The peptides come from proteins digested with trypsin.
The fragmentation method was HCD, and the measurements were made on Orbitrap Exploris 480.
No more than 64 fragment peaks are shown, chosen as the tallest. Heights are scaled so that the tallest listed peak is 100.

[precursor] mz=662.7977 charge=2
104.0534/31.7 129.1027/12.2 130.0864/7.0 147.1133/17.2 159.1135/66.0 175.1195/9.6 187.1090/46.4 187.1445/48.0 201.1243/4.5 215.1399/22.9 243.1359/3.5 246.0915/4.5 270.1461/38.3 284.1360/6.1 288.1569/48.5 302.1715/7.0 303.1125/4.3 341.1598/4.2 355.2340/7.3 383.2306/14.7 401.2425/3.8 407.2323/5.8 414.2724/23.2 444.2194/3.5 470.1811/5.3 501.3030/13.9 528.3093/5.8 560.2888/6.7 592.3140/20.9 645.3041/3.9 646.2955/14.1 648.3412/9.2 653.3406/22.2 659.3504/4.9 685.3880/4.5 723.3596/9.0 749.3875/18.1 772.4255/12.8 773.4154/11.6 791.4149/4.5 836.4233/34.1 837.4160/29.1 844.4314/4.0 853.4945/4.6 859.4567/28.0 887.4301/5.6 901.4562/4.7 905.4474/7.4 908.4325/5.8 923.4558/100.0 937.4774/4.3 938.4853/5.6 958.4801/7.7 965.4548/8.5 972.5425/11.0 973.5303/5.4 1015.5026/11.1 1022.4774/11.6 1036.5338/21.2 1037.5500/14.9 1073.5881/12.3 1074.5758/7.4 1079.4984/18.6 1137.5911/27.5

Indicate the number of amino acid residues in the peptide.
14 residues.

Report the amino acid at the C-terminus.
Lysine [K].

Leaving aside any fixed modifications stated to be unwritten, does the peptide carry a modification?
Yes, the peptide is modified: oxidation on M12.

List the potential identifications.
GGMGGGANMGQM(+15.99)LK [99%]

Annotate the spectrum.
- 104.0534: immonium M
- 592.3140: y5
- 1079.4984: y11
- 147.1133: y1
- 129.1027: y1-H2O
- 1022.4774: y10
- 1015.5026: y11-CH4SO
- 723.3596: y6
- 965.4548: y9
- 958.4801: y10-CH4SO
- 130.0864: y1-NH3
- 908.4325: y8
- 407.2323: y3
- 470.1811: b7-H2O
- 901.4562: y9-CH4SO
- 246.0915: b3
- 303.1125: b4
- 844.4314: y8-CH4SO
Probably mixed in: SVTLSSTM(+15.99)SPAVK, charge 2, m/z 662.35; its peaks: b2 187.1090, b3 288.1569, b4 401.2425, y4 414.2724, y5 501.3030, y6 648.3412, y7 749.3875, y8 836.4233, y9 923.4558, y10 1036.5338, y11 1137.5911